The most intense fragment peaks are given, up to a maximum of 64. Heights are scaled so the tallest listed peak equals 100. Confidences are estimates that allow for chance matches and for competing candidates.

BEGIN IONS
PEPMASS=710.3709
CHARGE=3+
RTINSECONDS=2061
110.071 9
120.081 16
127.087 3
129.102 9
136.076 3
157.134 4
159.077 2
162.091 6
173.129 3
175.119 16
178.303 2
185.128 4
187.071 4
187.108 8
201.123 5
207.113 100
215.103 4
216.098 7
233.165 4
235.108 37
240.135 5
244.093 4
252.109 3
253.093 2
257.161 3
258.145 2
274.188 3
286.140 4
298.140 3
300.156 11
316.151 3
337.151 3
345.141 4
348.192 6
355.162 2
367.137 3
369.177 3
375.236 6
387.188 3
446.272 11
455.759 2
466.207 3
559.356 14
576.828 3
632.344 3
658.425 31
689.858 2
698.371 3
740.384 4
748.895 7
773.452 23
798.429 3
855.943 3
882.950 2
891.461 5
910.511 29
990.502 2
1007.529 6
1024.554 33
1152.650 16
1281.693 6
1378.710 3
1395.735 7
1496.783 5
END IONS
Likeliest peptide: SFIADVTNEKNHDVLATVR (prob. 0.99)
Formula: C92H149N27O31 | Precursor error: -0.2 ppm | Explained intensity: 93% | Backbone bonds with an ion: 17 of 18 | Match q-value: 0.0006 | Source protein: Tyrosinase copper-binding domain-containing protein (O3P69_015327, A0AAW0T6A2) | Taxon: Scylla paramamosain | Observed mass: 2128.091 Da | Residues the ladder does not order: S1-F2
Fragment assignments: 110.071 [imm(H)], 120.081 [imm(F)], 157.134 [internal IA-CO], 159.077 [internal AD-CO], 173.129 [internal VT-CO], 175.119 [y_1], 185.128 [internal IA], 187.071 [internal AD], 187.108 [internal DV-CO], 201.123 [internal VT], 207.113 [a_2], 215.103 [internal DV], 216.098 [internal TN], 235.108 [b_2], 240.135 [internal EK-H2O], 244.093 [internal NE], 252.109 [internal NH], 253.093 [internal HD], 257.161 [y_2-NH3], 258.145 [internal EK], 274.188 [y_2], 286.140 [internal ADV], 298.140 [internal DVT-H2O], 300.156 [internal IAD], 316.151 [internal DVT], 345.141 [internal TNE], 348.192 [b_3], 367.137 [internal NHD], 375.236 [y_3], 387.188 [internal ADVT], 446.272 [y_4], 455.759 [y_8^2+], 466.207 [internal NHDV], 559.356 [y_5], 576.828 [y_10^2+], 632.344 [y_11-H2O^2+], 658.425 [y_6], 689.858 [y_12-NH3^2+], 698.371 [y_12^2+], 740.384 [y_13-NH3^2+], 748.895 [y_13^2+], 773.452 [y_7], 798.429 [y_14^2+], 855.943 [y_15^2+], 882.950 [y_16-NH3^2+], 891.461 [y_16^2+], 910.511 [y_8], 1007.529 [y_9-NH3], 1024.554 [y_9], 1152.650 [y_10], 1281.693 [y_11], 1378.710 [y_12-NH3], 1395.735 [y_12], 1496.783 [y_13]

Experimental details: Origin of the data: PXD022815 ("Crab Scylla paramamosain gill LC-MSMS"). Taxon: Scylla paramamosain. Proteins were digested with trypsin. Spectra were acquired by HCD fragmentation; the instrument was Orbitrap Fusion Lumos.